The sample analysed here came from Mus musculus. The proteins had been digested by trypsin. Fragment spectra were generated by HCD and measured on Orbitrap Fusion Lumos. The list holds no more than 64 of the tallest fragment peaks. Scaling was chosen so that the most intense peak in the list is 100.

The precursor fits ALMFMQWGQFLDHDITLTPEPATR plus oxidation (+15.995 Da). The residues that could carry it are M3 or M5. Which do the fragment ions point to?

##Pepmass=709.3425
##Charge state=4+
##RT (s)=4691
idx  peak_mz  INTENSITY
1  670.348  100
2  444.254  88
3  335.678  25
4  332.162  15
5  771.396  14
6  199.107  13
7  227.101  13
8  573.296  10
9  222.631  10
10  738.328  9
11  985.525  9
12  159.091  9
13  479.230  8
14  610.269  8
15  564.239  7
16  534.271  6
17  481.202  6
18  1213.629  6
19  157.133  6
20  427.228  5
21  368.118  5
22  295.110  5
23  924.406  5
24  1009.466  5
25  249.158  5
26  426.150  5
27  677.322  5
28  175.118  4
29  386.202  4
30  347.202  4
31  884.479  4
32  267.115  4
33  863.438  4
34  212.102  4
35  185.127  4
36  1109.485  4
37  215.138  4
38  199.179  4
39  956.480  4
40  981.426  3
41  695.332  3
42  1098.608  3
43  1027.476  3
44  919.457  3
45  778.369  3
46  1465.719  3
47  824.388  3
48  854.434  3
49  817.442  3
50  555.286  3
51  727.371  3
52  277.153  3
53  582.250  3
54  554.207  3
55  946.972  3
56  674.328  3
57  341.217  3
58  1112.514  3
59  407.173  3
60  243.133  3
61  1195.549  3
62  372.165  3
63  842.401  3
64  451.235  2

The ions b3 at 332.162 and b4 at 479.230 fit M3 and not M5. The location is M3: ALM[+15.9949]FMQWGQFLDHDITLTPEPATR.

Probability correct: 99%
Ion assignments: 175.118 = y1 | 347.202 = y3 | 444.254 = y4 | 222.631 = y4 2+ | 573.296 = y5 | 670.348 = y6 | 335.678 = y6 2+ | 771.396 = y7 | 386.202 = y7 2+ | 884.479 = y8 | 985.525 = y9 | 1098.608 = y10 | 1213.629 = y11 | 1465.719 = y13 | 863.438 = y15 2+ | 185.127 = b2 | 332.162 = b3 | 479.230 = b4 | 610.269 = b5 | 738.328 = b6 | 924.406 = b7 | 981.426 = b8 | 1109.485 = b9 | 427.228 = y4-NH3 | 555.286 = y5-H2O | 854.434 = y15-H2O 2+ | 946.972 = y17-H2O 2+ | 674.328 = b6-CH4SO | 157.133 = a2 | 451.235 = a4 | 199.107 = TP internal | 215.138 = IT internal | 227.101 = PE internal | 267.115 = M[+15.9949]F-CO internal | 295.110 = M[+15.9949]F internal | 368.118 = DHD internal | 372.165 = QWG internal | 407.173 = FMQ internal | 426.150 = M[+15.9949]FM internal | 481.202 = LDHD internal | 554.207 = M[+15.9949]FMQ internal | 159.091 = immonium W